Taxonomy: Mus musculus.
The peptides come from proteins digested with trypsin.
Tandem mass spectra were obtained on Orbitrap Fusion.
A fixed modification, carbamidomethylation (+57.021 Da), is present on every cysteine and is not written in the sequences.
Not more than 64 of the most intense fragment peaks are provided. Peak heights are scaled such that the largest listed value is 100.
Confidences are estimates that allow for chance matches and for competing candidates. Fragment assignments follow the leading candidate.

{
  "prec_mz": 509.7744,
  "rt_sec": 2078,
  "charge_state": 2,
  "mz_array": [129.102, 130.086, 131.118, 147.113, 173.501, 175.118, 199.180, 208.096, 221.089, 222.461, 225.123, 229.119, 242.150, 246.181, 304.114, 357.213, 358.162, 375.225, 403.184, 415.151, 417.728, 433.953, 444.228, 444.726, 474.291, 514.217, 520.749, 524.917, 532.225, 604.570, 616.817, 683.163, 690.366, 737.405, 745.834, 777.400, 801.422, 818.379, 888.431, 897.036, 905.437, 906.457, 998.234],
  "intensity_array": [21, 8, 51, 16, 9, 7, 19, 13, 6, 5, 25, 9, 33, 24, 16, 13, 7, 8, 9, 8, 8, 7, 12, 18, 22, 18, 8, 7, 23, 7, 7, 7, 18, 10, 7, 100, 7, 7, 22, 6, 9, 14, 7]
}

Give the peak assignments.
777.400: y7+ | 242.150: b2+ | 225.123: b2-NH3+ | 246.181: y2+ | 888.431: y8-NH3+ | 474.291: y4+ | 129.102: y1-H2O+ | 690.366: y6+ | 147.113: y1+ | 304.114: internal-SSE | 357.213: y3-H2O+ | 444.228: y8-H2O++ | 403.184: internal-SSEV | 229.119: internal-EV | 375.225: y3+ | 130.086: y1-NH3+ | 358.162: internal-EVE

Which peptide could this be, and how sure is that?
LQSSEVEVK
How sure: firm

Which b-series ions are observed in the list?
b2.

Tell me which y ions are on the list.
y1, y2, y3, y4, y6 and y7.